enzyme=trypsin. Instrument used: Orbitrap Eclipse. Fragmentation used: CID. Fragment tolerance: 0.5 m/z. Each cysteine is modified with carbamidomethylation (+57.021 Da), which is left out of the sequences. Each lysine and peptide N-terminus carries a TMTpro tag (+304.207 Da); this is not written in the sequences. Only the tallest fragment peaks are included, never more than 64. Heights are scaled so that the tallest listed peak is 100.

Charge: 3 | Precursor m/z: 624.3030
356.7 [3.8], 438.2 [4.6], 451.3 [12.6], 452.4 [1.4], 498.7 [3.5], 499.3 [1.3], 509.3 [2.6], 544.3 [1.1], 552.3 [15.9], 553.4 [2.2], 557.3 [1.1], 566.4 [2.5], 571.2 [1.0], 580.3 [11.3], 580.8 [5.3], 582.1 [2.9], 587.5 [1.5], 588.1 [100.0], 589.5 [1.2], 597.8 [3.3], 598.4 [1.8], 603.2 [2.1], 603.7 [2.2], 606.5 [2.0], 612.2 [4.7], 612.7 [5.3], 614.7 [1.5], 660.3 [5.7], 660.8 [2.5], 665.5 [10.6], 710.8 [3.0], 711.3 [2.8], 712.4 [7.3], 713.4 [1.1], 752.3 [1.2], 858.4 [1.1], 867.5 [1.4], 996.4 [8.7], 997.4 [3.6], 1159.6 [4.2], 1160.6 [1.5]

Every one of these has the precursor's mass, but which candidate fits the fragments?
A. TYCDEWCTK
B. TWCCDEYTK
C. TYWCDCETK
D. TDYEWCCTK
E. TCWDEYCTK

The answer is E.

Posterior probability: 99%
Peak annotations: {"y3^2": 356.7, "y4^2": 438.2, "y1": 451.3, "y1 isotope": 452.4, "b5^2": 498.7, "y2": 552.3, "y2 isotope": 553.4, "b2": 566.4, "b6^2": 580.3, "b7^2": 660.3, "b8^2": 710.8, "y3": 712.4, "y3 isotope": 713.4, "b4": 867.5, "b5": 996.4, "b5 isotope": 997.4, "b6": 1159.6, "b6 isotope": 1160.6}